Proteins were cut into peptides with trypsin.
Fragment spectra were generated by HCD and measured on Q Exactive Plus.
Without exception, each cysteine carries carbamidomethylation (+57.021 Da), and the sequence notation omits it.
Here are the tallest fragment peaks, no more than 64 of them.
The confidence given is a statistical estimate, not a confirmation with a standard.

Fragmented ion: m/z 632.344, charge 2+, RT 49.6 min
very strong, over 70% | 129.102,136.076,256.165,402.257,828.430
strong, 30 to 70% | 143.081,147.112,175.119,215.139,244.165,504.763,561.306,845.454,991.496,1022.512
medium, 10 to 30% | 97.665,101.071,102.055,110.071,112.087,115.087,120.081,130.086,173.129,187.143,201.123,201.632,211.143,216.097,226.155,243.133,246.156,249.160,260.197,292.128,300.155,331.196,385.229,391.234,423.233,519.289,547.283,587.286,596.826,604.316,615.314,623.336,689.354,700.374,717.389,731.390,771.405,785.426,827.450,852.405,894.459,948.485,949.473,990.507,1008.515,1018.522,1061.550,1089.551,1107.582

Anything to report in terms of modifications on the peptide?
No reportable modification.

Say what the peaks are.
112.087 -> imm R-NH3; 115.087 -> a2; 136.076 -> imm Y; 143.081 -> b2; 173.129 -> int LS-CO; 175.119 -> y1; 201.123 -> int LS; 246.156 -> y2; 256.165 -> b3; 292.128 -> int YGA; 385.229 -> y3-NH3; 402.257 -> y3; 423.233 -> y8++; 504.763 -> y9++; 519.289 -> a6; 547.283 -> b6; 561.306 -> y10++; 587.286 -> y5-NH3; 596.826 -> y11++; 604.316 -> y5; 623.336 -> p-H2O++; 700.374 -> y6-NH3; 717.389 -> y6; 771.405 -> y7-NH3; 827.450 -> y8-H2O; 828.430 -> y8-NH3; 845.454 -> y8; 990.507 -> y9-H2O; 991.496 -> y9-NH3; 1008.515 -> y9; 1018.522 -> b10; 1089.551 -> b11

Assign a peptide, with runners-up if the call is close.
AALYGALSDRAR (prob. 0.99)

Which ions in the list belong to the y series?
y1, y2, y3, y5, y6, y8, y9, y10 and y11.

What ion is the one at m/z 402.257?
That peak, m/z 402.257, is y3: the last 3 residues (RAR), charge 1+.

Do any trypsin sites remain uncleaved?
Count: 1. Location: after R10.

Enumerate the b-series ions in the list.
b2, b3, b6, b10 and b11.